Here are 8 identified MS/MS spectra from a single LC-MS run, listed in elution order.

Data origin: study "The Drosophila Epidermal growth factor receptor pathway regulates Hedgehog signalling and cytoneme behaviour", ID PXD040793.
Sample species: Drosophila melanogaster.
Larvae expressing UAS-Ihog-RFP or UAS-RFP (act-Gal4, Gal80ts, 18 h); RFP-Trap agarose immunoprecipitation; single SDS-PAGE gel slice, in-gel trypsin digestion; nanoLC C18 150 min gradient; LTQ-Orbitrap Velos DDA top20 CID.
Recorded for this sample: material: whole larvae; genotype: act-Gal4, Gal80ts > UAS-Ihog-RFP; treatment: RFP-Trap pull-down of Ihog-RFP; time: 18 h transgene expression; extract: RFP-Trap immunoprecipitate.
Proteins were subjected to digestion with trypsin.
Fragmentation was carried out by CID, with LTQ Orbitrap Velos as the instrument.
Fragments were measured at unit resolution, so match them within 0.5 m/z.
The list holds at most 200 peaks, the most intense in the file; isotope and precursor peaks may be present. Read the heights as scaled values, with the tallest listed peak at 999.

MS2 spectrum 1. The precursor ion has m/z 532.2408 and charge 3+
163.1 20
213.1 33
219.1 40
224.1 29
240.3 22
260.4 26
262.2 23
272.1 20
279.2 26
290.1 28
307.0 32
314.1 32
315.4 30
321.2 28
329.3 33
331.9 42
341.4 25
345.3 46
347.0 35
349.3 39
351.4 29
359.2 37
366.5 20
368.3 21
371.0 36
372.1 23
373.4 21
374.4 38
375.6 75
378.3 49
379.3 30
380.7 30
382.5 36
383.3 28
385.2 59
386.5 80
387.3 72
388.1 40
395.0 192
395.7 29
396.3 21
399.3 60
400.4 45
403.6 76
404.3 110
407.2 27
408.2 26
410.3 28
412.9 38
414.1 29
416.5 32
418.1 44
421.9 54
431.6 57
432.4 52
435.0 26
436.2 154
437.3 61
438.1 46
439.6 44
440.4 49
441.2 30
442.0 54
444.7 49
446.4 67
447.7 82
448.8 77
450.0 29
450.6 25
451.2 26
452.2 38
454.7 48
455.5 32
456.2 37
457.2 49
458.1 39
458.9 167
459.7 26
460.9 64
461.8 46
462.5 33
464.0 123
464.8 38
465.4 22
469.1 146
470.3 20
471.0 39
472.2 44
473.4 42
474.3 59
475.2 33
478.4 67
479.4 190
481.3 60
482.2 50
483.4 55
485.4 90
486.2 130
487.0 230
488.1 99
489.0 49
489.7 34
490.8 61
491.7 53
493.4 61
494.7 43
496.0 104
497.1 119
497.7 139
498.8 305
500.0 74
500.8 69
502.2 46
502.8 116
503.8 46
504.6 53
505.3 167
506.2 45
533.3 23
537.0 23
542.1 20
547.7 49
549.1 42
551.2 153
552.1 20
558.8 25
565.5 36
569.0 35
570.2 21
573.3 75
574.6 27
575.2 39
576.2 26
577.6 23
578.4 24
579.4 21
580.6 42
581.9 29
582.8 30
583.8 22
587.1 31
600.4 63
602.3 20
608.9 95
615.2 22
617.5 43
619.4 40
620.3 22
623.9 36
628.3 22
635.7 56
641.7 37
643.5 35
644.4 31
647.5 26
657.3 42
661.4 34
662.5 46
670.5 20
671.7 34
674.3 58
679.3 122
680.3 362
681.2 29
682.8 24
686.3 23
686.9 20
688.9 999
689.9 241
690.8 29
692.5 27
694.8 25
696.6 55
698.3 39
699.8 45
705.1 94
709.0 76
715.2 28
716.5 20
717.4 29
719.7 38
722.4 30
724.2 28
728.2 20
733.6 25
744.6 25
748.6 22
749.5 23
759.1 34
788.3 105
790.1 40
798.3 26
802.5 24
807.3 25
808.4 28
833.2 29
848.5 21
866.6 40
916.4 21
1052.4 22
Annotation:
- b2, 219.1
- b7++, 395.0
- y7++, 404.3
- y4, 436.2
- y4 isotope, 437.3
- b8++, 458.9
- y5, 551.2
- y5 isotope, 552.1
- y11++, 608.9
- y6, 679.3
- y12++, 688.9
- b7, 788.3
- y7, 807.3
- b8, 916.4
Sequence: AM(ox)C(cam)RPGVQQDSSSR - 0.95; AMC(cam)RP(ox)GVQQDSSSR - 0.05

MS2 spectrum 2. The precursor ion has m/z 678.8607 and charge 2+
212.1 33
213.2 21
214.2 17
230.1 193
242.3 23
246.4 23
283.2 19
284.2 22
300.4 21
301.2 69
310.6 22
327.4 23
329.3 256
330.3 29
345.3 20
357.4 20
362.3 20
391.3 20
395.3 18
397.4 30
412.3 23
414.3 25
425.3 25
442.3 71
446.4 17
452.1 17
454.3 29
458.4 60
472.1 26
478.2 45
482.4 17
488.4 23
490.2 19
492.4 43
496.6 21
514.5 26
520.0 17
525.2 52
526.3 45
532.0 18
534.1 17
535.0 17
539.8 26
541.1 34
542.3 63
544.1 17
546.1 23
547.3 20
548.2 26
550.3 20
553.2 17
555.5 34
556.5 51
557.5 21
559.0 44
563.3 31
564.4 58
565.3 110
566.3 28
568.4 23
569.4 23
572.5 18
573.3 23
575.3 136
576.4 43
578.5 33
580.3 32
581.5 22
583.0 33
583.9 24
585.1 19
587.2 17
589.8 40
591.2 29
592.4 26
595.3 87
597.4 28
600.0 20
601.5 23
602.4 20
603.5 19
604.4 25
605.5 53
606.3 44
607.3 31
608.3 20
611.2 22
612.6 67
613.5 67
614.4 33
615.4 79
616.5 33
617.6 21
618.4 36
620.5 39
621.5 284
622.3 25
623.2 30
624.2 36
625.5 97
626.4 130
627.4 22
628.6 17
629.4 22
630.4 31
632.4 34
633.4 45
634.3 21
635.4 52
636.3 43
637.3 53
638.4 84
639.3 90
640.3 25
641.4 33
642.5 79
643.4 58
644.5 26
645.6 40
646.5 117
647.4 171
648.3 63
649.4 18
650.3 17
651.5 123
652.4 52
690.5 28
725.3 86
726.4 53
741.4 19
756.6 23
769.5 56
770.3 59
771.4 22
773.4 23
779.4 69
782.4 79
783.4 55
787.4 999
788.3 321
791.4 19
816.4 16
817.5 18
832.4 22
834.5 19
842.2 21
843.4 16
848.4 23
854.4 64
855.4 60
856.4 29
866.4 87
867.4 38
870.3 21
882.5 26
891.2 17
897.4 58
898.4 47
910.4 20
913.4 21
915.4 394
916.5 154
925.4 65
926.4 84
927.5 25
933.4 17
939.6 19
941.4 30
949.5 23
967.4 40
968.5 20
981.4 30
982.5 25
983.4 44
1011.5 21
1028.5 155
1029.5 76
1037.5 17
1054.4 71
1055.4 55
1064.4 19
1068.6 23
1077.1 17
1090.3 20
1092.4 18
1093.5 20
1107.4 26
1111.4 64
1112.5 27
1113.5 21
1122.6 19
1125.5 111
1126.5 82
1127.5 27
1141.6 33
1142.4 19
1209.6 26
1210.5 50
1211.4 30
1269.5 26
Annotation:
- b2, 230.1
- a3, 301.2
- b3, 329.3
- b4, 442.3
- a5, 542.3
- y5, 575.3
- y5 isotope, 576.4
- y11++, 621.5
- a6, 639.3
- b7, 782.4
- y7, 787.4
- y7 isotope, 788.3
- y8-H2O, 897.4
- y8, 915.4
- y8 isotope, 916.5
- b9, 983.4
- y9-NH3, 1011.5
- y9, 1028.5
- y9 isotope, 1029.5
- b10, 1111.4
- b10 isotope, 1112.5
Sequence: DNVIKPDSNQVK - 0.99

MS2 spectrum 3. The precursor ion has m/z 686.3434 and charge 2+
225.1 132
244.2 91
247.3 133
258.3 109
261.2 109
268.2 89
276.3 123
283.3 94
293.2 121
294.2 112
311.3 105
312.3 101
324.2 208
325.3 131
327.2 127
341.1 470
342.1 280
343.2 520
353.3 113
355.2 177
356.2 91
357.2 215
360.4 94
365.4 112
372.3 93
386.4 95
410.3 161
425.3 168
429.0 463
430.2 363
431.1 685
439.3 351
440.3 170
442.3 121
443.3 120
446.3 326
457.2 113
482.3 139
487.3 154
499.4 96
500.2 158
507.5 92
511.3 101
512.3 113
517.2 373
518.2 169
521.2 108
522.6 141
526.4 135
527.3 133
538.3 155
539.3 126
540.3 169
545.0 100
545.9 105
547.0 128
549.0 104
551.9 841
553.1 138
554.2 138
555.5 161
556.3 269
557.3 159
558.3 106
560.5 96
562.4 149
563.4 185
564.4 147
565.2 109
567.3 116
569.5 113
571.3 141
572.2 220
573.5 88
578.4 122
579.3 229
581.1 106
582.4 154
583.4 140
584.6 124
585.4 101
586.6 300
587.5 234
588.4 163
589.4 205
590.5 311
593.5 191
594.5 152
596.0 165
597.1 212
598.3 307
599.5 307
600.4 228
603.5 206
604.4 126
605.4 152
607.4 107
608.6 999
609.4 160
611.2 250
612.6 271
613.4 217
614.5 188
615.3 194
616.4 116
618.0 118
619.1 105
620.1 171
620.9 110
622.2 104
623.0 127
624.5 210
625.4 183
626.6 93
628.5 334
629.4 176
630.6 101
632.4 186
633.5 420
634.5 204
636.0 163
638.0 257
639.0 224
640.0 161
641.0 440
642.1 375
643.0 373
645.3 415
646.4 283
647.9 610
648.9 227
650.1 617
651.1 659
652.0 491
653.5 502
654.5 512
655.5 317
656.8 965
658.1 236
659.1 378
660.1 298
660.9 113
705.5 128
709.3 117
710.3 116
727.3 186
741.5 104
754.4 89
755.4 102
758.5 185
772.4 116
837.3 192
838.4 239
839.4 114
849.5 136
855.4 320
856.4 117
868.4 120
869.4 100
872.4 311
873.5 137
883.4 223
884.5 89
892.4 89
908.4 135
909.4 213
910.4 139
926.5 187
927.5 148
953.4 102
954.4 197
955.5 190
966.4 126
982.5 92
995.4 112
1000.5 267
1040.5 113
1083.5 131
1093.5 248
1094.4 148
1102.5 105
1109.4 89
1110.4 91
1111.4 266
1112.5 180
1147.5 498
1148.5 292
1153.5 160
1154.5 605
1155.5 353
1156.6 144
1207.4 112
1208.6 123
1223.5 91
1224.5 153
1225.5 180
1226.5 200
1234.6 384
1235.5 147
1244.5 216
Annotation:
- b2, 225.1
- y2, 261.2
- y4, 446.3
- b4-H2O, 482.3
- b4, 500.2
- y5, 517.2
- y5 isotope, 518.2
- b5-NH3, 597.1
- y6, 645.3
- b6, 727.3
- y7, 758.5
- b7, 855.4
- b7 isotope, 856.4
- y8, 872.4
- y8 isotope, 873.5
- b8, 926.5
- y9, 1000.5
- b9, 1040.5
- y10, 1147.5
- y10 isotope, 1148.5
- b11, 1225.5
- y11, 1234.6
- y11 isotope, 1235.5
Sequence: HSFQNLQANANK - 0.99

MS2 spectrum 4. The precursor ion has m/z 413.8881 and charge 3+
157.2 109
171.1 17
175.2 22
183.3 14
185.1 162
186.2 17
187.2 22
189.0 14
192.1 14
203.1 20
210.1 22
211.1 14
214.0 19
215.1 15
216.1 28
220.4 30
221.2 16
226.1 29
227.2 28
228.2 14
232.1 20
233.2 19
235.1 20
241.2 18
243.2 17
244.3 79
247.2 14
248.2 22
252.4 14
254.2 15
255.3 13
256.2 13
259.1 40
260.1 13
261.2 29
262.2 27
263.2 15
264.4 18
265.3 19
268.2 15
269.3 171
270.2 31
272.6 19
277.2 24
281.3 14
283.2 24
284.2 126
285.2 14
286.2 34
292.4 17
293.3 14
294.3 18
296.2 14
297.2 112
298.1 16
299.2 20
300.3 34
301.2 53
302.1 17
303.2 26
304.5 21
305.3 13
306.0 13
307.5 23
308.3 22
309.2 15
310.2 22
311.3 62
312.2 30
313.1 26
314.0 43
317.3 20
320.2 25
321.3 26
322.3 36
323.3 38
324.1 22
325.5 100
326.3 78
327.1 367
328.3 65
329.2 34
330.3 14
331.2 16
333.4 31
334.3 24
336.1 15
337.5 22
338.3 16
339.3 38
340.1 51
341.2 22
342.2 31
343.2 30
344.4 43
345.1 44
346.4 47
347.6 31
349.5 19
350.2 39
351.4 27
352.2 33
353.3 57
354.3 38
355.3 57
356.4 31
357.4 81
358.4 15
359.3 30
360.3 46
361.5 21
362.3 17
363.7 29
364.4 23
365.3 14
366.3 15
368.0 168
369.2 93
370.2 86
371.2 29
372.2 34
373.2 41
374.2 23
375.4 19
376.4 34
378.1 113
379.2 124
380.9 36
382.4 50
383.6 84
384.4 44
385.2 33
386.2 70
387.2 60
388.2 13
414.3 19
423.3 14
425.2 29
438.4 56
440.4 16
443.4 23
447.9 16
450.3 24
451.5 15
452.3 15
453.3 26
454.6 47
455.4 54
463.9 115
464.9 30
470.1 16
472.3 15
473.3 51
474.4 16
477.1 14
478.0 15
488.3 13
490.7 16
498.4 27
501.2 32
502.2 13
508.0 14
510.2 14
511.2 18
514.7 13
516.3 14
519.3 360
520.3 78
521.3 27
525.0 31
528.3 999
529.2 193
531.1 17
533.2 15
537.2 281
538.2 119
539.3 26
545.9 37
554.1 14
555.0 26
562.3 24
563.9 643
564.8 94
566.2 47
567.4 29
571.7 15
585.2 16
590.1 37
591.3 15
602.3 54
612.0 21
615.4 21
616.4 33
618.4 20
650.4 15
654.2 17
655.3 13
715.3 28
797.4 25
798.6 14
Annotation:
- a2 or y1-H2O, 157.2
- y1, 175.2
- b2, 185.1
- y4++, 269.3
- y2, 303.2
- y7++, 463.9
- y4-H2O or y8-H2O++, 519.3
- y8++, 528.3
- y4, 537.2
- y4 isotope, 538.2
- y9++, 563.9
- y6, 797.4
- y6 isotope, 798.6
Sequence: LAEEFIPHQR - 0.99

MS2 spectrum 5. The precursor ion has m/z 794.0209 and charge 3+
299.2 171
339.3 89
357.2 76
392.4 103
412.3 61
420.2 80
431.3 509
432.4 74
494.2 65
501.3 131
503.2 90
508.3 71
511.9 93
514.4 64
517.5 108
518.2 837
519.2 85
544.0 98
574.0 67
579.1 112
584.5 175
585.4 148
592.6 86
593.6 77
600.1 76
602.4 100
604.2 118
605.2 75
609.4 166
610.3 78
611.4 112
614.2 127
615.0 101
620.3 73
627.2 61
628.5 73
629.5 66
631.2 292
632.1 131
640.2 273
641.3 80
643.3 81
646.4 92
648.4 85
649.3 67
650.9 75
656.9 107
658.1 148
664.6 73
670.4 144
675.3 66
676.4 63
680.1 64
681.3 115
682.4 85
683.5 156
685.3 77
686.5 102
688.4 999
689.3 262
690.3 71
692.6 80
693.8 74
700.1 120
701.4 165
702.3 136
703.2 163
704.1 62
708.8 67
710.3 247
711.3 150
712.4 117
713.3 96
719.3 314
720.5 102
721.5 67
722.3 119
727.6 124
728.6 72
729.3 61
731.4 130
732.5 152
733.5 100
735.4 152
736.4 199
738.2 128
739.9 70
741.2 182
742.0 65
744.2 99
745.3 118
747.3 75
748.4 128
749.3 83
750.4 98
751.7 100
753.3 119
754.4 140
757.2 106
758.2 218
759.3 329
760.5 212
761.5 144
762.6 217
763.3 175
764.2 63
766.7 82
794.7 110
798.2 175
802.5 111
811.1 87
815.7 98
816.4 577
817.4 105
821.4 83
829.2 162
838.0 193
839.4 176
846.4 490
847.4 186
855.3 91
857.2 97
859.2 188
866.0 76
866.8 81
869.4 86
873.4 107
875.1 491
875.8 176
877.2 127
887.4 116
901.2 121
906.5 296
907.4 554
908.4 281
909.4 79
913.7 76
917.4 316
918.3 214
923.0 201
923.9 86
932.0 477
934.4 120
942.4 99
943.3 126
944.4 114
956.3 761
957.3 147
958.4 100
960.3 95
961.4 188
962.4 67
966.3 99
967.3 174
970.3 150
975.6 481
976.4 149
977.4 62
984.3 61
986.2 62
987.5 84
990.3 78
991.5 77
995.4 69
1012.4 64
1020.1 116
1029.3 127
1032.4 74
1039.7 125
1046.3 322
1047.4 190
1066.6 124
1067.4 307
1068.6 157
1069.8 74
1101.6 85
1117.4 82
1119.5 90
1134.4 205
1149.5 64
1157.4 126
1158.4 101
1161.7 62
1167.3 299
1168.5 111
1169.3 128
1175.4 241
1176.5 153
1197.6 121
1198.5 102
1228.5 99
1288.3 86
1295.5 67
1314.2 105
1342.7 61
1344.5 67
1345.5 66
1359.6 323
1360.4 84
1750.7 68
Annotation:
- y3-NH3, 357.2
- y4, 431.3
- y4 isotope, 432.4
- y5-NH3, 501.3
- b6, 503.2
- y5, 518.2
- y5 isotope, 519.2
- b7-H2O, 614.2
- y6, 631.2
- y6 isotope, 632.1
- y7-H2O, 670.4
- b8-H2O, 685.3
- y7, 688.4
- y7 isotope, 689.3
- b8, 703.2
- b8 isotope, 704.1
- b16++, 710.3
- y16++, 754.4
- y8, 759.3
- b9, 816.4
- b9 isotope, 817.4
- y18++, 839.4
- y9, 846.4
- y9 isotope, 847.4
- b10-H2O, 855.3
- b10, 873.4
- y19++, 875.1
- b21++, 932.0
- b11-H2O, 942.4
- b11, 960.3
- y10, 961.4
- y10 isotope, 962.4
- b22++, 975.6
- y11, 1032.4
- b24++, 1039.7
- y24++, 1119.5
- y12, 1161.7
Sequence: AASDASEALGSGSDEADSAGISGAQR - 0.90

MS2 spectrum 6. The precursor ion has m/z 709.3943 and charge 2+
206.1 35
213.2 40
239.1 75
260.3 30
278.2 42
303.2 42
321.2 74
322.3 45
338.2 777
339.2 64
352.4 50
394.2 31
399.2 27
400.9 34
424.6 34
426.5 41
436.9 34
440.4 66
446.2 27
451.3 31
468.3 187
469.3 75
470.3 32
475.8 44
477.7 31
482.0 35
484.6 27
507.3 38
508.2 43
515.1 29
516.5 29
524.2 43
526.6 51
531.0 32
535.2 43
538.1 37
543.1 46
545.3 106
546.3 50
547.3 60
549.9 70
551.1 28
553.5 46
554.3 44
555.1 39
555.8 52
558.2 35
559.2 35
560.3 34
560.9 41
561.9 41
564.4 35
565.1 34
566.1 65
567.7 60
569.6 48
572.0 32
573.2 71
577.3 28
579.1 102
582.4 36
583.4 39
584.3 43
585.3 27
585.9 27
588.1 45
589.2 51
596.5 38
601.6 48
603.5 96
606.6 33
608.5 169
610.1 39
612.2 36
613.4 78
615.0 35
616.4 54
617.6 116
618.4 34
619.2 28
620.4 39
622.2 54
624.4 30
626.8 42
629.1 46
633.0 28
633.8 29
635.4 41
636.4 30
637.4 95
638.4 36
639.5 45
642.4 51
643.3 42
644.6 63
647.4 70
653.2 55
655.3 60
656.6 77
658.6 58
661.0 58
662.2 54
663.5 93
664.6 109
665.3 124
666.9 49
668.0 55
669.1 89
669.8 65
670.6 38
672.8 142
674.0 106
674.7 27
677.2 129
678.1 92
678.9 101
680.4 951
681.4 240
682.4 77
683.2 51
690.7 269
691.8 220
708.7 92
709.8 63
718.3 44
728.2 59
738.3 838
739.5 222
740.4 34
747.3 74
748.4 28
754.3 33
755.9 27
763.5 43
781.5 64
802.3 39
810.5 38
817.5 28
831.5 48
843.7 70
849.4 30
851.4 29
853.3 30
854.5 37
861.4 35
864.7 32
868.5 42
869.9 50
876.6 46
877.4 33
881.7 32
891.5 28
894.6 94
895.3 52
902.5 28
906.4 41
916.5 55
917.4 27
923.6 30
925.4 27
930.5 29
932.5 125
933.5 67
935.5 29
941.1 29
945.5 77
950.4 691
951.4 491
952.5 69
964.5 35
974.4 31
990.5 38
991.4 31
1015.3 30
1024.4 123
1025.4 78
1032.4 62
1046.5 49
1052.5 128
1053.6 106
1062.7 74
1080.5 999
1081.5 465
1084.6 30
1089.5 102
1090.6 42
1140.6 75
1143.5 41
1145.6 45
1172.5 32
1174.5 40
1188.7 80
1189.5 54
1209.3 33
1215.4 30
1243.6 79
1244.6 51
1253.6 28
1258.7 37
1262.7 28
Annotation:
- y2, 338.2
- b4-NH3, 451.3
- b4, 468.3
- b4 isotope, 469.3
- y4, 524.2
- b5-H2O, 547.3
- y10++, 603.5
- y5, 637.4
- y5 isotope, 638.4
- b6, 680.4
- b6 isotope, 681.4
- y6, 738.3
- y6 isotope, 739.5
- b7, 781.5
- y7, 853.3
- b8, 894.6
- y8, 950.4
- y8 isotope, 951.4
- a10, 1052.5
- b10, 1080.5
- b10 isotope, 1081.5
- y9-NH3, 1089.5
- y9-NH3 isotope, 1090.6
- b11, 1243.6
- b11 isotope, 1244.6
Sequence: VLVRPDTLGEYR - 0.99

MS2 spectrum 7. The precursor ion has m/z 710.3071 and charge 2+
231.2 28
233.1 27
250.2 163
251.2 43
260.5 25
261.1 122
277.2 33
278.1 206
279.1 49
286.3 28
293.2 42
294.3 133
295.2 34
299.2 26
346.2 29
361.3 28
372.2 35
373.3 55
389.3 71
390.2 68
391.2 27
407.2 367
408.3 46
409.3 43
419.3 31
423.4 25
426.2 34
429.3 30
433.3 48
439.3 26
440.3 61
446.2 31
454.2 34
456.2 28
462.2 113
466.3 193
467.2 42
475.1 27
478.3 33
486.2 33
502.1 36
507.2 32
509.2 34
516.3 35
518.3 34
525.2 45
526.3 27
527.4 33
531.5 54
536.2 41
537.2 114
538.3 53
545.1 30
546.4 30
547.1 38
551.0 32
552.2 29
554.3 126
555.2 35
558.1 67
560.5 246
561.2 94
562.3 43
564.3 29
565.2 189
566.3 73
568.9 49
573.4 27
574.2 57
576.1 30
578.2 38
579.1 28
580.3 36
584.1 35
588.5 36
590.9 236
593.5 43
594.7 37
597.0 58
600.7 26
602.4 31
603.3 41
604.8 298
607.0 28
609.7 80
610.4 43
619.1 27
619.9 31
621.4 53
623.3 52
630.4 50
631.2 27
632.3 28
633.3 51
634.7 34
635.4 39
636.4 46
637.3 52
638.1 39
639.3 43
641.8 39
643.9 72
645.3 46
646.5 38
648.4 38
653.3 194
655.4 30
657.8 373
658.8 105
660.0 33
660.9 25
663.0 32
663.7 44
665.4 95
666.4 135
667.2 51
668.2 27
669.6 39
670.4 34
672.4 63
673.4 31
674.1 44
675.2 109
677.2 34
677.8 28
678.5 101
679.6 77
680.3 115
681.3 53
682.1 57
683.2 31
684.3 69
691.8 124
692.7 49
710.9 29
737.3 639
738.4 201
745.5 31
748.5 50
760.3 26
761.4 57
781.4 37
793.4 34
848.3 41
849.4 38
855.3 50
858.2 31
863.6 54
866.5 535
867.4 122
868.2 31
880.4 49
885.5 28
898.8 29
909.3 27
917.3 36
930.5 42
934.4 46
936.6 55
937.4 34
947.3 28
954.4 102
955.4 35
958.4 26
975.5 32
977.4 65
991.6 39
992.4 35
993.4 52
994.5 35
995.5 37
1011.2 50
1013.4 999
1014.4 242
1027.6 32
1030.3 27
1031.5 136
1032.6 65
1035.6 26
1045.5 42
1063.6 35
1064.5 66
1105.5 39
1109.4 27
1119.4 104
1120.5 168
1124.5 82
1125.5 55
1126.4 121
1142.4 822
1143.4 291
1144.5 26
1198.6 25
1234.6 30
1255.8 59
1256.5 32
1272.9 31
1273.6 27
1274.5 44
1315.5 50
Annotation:
- a2, 250.2
- b2-NH3, 261.1
- b2, 278.1
- y2, 294.3
- b3, 407.2
- b3 isotope, 408.3
- y4, 466.3
- y4 isotope, 467.2
- b4-NH3, 537.2
- b4-NH3 isotope, 538.3
- b4, 554.3
- b4 isotope, 555.2
- y5, 565.2
- y5 isotope, 566.3
- y11++, 653.3
- b5-NH3, 666.4
- b5-NH3 isotope, 667.2
- y6, 680.3
- y6 isotope, 681.3
- y7, 737.3
- y7 isotope, 738.4
- b7, 855.3
- y8, 866.5
- y8 isotope, 867.4
- b8, 954.4
- b8 isotope, 955.4
- b9-H2O, 993.4
- b9-H2O isotope, 994.5
- y9-H2O, 995.5
- y9, 1013.4
- y9 isotope, 1014.4
- b10-NH3, 1109.4
- y10-H2O, 1124.5
- b10, 1126.4
- y10, 1142.4
- y10 isotope, 1143.4
- b11-NH3, 1256.5
- b11, 1273.6
Sequence: NYEFEGDVGDFK - 0.99

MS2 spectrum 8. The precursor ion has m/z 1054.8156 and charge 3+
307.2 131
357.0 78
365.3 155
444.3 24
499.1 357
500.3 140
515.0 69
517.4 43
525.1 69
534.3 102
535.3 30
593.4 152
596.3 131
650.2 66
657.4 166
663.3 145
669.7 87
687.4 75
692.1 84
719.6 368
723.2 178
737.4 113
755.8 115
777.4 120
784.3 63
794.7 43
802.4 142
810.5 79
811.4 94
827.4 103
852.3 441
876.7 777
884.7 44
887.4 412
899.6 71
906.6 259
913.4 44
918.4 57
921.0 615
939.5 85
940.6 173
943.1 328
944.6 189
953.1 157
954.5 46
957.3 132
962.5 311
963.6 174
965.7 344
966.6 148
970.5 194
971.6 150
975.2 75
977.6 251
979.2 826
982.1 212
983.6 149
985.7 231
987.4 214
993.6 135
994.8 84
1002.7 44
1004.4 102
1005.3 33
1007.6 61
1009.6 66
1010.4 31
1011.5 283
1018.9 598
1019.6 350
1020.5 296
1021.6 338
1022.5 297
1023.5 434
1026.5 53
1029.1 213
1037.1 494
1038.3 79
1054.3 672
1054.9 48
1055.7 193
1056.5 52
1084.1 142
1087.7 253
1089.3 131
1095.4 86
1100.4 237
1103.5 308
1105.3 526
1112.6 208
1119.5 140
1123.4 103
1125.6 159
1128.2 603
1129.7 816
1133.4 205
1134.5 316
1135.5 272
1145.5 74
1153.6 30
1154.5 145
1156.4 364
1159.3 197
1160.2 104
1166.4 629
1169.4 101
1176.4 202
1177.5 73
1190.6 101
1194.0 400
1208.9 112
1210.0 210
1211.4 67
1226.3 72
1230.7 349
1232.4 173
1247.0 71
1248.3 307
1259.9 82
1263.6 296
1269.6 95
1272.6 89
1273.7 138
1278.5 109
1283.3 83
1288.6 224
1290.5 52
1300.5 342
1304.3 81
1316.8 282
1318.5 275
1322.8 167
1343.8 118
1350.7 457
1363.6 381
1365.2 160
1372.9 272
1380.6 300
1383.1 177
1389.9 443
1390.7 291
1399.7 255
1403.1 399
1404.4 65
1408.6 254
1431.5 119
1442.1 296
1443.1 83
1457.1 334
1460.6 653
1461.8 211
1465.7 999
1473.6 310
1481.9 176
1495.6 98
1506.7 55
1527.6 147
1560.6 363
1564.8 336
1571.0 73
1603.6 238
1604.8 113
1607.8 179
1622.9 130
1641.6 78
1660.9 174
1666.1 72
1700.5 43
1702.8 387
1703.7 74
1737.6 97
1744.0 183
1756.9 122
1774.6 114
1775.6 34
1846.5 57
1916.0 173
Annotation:
- b5, 534.3
- b5 isotope, 535.3
- y7, 719.6
- b7, 777.4
- b15++, 802.4
- b16++, 852.3
- b17++, 887.4
- y10, 1019.6
- b10, 1105.3
- b22++, 1129.7
- y11, 1133.4
- b11, 1176.4
- b11 isotope, 1177.5
- y24++, 1194.0
- b12-NH3, 1272.6
- y13, 1318.5
- b26++, 1322.8
- b27++, 1380.6
- y14, 1389.9
- y15, 1460.6
- y15 isotope, 1461.8
- y29++ or b14-NH3, 1473.6
- b16, 1702.8
- b16 isotope, 1703.7
- b19, 1916.0
Sequence: TDSTENEVNDAINSIVAAANNNGEAEDAVSK - 0.90